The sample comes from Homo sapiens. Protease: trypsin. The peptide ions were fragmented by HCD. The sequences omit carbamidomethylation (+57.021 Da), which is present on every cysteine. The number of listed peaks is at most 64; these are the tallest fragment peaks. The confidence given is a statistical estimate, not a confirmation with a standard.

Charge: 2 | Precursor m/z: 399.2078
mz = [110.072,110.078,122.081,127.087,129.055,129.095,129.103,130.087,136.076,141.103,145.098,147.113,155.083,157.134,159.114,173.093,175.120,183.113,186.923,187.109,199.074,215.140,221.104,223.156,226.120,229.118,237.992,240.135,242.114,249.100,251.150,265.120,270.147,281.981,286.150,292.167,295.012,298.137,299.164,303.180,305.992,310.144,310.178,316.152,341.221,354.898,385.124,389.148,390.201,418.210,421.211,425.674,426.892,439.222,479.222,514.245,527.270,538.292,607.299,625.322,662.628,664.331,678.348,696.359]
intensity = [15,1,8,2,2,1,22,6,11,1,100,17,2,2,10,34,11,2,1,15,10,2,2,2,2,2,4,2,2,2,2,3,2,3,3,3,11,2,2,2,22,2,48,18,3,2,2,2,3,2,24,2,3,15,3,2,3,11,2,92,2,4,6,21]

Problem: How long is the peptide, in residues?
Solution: 7 amino acid residues.

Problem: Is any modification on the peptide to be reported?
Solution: No, none.

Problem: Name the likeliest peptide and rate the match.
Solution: TASVEYK 0.99

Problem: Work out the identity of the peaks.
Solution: {"129.10": "y1-H2O", "130.09": "y1-NH3", "136.08": "immonium Y", "145.10": "a2", "147.11": "y1", "155.08": "b2-H2O", "159.11": "internal SV-CO", "173.09": "b2", "187.11": "internal SV", "229.12": "internal VE", "242.11": "b3-H2O", "292.17": "y2-H2O", "310.18": "y2", "316.15": "internal SVE", "390.20": "p-H2O++", "421.21": "y3-H2O", "439.22": "y3", "538.29": "y4", "625.32": "y5", "678.35": "y6-H2O", "696.36": "y6"}